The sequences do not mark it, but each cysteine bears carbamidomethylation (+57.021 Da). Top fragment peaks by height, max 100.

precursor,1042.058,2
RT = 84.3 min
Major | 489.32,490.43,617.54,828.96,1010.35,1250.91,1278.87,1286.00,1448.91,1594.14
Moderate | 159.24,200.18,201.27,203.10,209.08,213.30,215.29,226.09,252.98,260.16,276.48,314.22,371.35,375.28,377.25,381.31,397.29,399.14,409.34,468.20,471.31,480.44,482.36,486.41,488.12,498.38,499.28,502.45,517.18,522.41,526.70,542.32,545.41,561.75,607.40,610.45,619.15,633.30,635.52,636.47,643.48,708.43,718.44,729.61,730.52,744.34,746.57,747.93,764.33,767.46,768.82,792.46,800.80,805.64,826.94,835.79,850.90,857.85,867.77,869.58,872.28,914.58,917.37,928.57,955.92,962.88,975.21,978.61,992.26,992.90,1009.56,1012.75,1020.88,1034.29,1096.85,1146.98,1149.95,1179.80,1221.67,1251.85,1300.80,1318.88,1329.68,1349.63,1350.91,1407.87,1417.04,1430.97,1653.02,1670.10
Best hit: LVTLAHVAGNEELM[Oxidation]VLTEK
Posterior probability: 99%
Elemental formula: C91H155N23O30S
Matched intensity: 21%
Bonds covered: 11 of 18
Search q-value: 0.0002
Protein's organism: Deinococcus radiodurans
Order not shown by the fragments: L1-V2, N10-E11, E12-V15, T17-K19
Peak identities:
y4 490.43
y15(2+) 828.96
b6-H2O 617.54
y11 1278.87
y13 1448.91
b2 213.30
b8 805.64
b6 635.52
y12 1349.63
y10 1221.67
b3 314.22
b5-H2O 480.44
y8 978.61
y3 377.25
b4-H2O 409.34
b5 498.38

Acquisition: This one is from Deinococcus radiodurans R1 = ATCC 13939 = DSM 20539. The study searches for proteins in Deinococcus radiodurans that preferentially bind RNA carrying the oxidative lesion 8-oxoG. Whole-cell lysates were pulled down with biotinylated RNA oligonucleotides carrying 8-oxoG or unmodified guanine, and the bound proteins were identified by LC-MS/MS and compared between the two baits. Sample details: strain: R1 (ATCC 13939); material: whole-cell lysate; genotype: wild type; treatment: 8-oxoG-modified RNA bait; medium: TGY; time: harvested at OD600 0.8; extract: RNA affinity pull-down eluate. enzyme=trypsin. The spectra were recorded with HCD fragmentation. Fragment masses are of low resolution, good to about 0.5 m/z.